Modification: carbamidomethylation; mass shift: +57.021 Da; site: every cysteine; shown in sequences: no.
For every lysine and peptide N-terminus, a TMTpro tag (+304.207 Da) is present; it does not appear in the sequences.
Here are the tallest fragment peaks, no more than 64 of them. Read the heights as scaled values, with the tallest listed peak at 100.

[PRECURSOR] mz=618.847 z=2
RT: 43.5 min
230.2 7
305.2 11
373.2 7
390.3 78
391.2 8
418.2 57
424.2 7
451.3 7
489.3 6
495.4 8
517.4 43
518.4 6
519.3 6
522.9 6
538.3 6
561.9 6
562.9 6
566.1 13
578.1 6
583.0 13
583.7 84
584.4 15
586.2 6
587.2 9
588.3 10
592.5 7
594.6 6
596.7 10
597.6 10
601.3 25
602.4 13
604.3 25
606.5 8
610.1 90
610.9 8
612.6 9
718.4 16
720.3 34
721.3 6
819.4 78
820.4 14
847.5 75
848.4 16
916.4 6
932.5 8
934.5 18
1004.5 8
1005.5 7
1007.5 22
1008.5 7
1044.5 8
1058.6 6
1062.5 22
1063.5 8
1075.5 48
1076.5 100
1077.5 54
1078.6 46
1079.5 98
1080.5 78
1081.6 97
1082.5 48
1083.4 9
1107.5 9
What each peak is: parent-18^2 (610.1), y7 (819.4), a1 or y3 (390.3), b5 (847.5), b1 (418.2), b2 (517.4), y6 (720.3), b3 (604.3), b7 (1062.5), b6 (934.5), b4 (718.4), b5+i (848.4), y7+i (820.4), b7+i (1063.5), y3-17 (373.2), a2 (489.3), y4 (519.3), b6-18 (916.4), b2+i (518.4), y6+i (721.3)
Match: LVSNESQR - high
Mods: only the fixed ones
Molecular formula: C45[13C]7H90N14[15N]2O18
Share of listed intensity explained: 39%
Order not fixed by the main ion series: none

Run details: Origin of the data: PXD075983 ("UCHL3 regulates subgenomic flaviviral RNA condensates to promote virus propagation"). The sample is from Homo sapiens. Experimental condition: strain: HEK293; material: streptavidin pulldown of cell lysate; extract: biotinylated proteins (BASU proximity labelling, streptavidin enrichment); mixed conditions: ZIKV sfRNA-BoxB or control RNA motif, Zika virus or mock infection. Protein digestion was performed with trypsin. Mass spectrometer Q Exactive HF, fragmentation CID. Low-resolution MS/MS; allow 0.5 m/z on fragment masses.